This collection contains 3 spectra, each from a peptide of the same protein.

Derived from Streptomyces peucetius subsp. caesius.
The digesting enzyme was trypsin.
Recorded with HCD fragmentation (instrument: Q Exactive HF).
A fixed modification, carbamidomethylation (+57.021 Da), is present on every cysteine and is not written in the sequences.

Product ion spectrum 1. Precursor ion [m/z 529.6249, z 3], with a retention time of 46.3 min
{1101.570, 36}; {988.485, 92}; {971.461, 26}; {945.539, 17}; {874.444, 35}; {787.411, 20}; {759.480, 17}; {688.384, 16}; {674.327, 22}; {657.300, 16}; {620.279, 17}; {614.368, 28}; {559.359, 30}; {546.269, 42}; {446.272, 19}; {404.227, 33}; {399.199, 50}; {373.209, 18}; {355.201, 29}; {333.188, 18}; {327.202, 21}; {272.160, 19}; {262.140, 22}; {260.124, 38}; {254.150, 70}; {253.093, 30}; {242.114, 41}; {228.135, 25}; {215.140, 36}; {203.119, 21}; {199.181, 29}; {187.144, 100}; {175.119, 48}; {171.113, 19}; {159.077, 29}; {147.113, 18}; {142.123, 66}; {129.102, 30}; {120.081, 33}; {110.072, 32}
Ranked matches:
1. ITGTLINSLQFHDK: 0.99
What each peak is:
mz,ion
110.072,immonium H
120.081,immonium F
129.102,y1-H2O
147.113,y1
159.077,internal-TG
187.144,a2
215.140,b2
228.135,internal-IN
242.114,internal-TGT-H2O
253.093,internal-HD
254.150,b3-H2O
260.124,internal-TGT
262.140,y2
272.160,b3
355.201,b4-H2O
373.209,b4
399.199,y3
546.269,y4
657.300,y5-NH3
674.327,y5
787.411,y6
874.444,y7
971.461,y8-NH3
988.485,y8
1101.570,y9

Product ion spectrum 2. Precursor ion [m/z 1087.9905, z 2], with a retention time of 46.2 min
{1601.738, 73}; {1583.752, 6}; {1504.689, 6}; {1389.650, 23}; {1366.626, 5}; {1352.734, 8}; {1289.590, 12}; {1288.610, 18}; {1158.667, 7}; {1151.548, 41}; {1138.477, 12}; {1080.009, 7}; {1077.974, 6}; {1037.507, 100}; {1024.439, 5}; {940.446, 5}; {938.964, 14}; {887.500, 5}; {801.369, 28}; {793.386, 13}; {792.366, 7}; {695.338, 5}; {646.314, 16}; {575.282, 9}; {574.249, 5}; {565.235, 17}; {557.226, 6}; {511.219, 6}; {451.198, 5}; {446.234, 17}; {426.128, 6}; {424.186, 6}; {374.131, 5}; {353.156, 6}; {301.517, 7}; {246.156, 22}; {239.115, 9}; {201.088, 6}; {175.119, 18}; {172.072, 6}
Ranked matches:
1. GNSDSLPDTHNPFFAEAEAR: 0.99
What each peak is:
mz,ion
172.072,b2
175.119,y1
201.088,internal-AE
239.115,internal-TH
246.156,y2
353.156,internal-THN
374.131,b4
446.234,y4
557.226,b6-NH3
565.235,internal-PDTHN
574.249,b6
575.282,y5
646.314,y6
695.338,y12²⁺
792.366,y14-H2O²⁺
793.386,y7
801.369,y14²⁺
940.446,y8
1024.439,b10
1037.507,y9
1138.477,b11
1151.548,y10
1288.610,y11
1389.650,y12
1504.689,y13
1601.738,y14

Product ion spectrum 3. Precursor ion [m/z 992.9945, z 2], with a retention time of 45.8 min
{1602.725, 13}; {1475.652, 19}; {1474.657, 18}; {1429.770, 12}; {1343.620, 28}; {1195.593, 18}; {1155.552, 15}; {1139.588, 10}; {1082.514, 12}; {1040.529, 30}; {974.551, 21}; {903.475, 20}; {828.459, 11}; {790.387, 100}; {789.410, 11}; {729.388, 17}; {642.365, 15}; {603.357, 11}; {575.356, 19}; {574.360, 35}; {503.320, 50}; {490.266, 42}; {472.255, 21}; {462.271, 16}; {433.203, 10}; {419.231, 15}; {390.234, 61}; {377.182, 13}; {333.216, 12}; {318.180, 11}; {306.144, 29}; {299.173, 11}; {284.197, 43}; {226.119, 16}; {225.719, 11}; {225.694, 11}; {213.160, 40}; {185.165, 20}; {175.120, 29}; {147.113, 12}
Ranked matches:
1. IVAVQMGMDHLPGCTVTR: 0.99
What each peak is:
mz,ion
175.120,y1
185.165,a2
213.160,b2
284.197,b3
299.173,internal-AVQ
642.365,b6
790.387,y7
903.475,y8
1040.529,y9
1082.514,b10
1155.552,y10
1195.593,b11
1343.620,y12
1474.657,y13
1475.652,y13 13C
1602.725,y14
Probably co-isolated: GSQTGGIVTTEAPIHVSNVQLVVEKDGNK, 3+, precursor 993.19. Ions: y1 147.113, y3 318.180, y4 433.203, y7 789.410, y13 1429.770

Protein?
Acetyl-CoA C-acetyltransferase (OGH68_14165, A0ABY6I6G3).

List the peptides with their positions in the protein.
IVAVQMGMDHLPGCTVTR (71-88), GNSDSLPDTHNPFFAEAEAR (126-145), ITGTLINSLQFHDK (370-383).

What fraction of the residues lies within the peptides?
Coverage 13% (52/406 residues).